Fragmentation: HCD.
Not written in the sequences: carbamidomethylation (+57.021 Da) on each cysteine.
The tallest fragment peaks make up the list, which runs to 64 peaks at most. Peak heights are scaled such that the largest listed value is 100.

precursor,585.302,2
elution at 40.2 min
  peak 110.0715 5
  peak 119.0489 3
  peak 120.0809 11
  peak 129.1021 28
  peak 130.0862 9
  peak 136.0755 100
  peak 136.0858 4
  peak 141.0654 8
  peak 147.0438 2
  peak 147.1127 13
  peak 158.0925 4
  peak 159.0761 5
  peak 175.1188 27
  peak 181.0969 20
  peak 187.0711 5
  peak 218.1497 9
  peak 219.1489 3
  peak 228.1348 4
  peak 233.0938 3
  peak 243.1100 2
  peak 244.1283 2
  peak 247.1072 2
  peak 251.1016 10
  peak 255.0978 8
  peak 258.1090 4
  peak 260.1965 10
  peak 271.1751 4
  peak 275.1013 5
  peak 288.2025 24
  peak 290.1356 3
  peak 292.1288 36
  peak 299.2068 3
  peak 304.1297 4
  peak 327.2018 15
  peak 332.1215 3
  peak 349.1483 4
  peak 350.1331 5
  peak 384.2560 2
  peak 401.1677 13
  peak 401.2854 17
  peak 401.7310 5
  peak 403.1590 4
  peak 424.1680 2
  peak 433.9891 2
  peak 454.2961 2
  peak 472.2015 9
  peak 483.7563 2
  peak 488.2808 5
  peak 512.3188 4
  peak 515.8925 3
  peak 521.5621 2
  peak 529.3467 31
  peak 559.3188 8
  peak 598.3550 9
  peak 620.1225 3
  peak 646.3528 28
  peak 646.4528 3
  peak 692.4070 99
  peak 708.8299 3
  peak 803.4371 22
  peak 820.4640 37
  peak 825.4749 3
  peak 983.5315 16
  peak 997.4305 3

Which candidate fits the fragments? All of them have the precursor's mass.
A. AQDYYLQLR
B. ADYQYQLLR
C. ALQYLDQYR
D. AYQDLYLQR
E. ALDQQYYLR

The answer is B. Matching b and y ions: 4 for A, 9 for B, 1 for C, 2 for D and 2 for E.

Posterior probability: 0.99
What each peak is:
175.1188	y1
288.2025	y2
401.2854	y3
529.3467	y4
692.4070	y5
820.4640	y6
983.5315	y7
187.0711	b2
350.1331	b3
158.0925	y1-17
271.1751	y2-17
384.2560	y3-17
512.3188	y4-17
803.4371	y6-17
483.7563	y7-17^2
332.1215	b3-18
159.0761	a2
292.1288	internal YQ
136.0755	imm(Y)